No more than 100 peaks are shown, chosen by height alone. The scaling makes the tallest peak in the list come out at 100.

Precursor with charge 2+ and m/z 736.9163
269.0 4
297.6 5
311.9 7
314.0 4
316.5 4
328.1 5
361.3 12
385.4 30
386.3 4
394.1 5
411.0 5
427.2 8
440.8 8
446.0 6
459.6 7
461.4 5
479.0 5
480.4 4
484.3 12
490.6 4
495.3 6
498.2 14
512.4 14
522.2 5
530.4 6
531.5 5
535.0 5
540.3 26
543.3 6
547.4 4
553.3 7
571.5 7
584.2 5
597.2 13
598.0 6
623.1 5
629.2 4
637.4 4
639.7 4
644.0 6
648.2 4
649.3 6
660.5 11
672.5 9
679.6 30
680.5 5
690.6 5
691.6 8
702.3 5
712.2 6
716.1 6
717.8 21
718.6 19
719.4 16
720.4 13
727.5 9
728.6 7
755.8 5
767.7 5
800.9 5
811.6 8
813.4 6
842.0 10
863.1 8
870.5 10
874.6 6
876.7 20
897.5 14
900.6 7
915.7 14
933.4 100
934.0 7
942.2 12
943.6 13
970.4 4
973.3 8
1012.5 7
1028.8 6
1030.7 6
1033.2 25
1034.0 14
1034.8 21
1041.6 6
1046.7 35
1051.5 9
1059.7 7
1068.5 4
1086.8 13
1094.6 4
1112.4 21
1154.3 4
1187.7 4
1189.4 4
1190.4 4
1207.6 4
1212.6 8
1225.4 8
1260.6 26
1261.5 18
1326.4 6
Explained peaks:
b3: 328.1
y3: 361.3
b4: 427.2
a5: 512.4
b5-H2O: 522.2
b5: 540.3
b6: 597.2
y6: 660.5
b7: 712.2
b8: 813.4
y9: 933.4
b9: 942.2
b10: 1041.6
y10: 1046.7
b11-H2O: 1094.6
b11: 1112.4
b12-H2O: 1207.6
y12: 1260.6
y12 13C: 1261.5
Peptide call: IVDVLGDTEVALTK
Probability correct: 0.99
Runners-up: none found
Molecular formula: C65H113N15O23; Calculated mass: 1471.8134 Da; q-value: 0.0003; Stretches of unproven order: I1-V2, L12-K14

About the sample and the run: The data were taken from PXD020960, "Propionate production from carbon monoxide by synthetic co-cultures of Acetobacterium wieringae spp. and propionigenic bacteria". The study covers Acetobacterium wieringae and Anaerotignum neopropionicum DSM 3847. Experimental condition: strain: Acetobacterium wieringae strain JM + Anaerotignum neopropionicum DSM 3847; material: cell pellet; treatment: carbon monoxide with 20 mM acetate; medium: basal medium with 1 mM formate, 0.1 g/L yeast extract, 20 mM acetate, CO/N2/CO2 (50:30:20) headspace; time: day 4; extract: SDS lysate, in-gel trypsin digest; fraction: gel slice 1. Digestion was done with trypsin. The instrument in this experiment was LTQ Orbitrap; ions were fragmented by CID. Fragment tolerance: 0.5 m/z.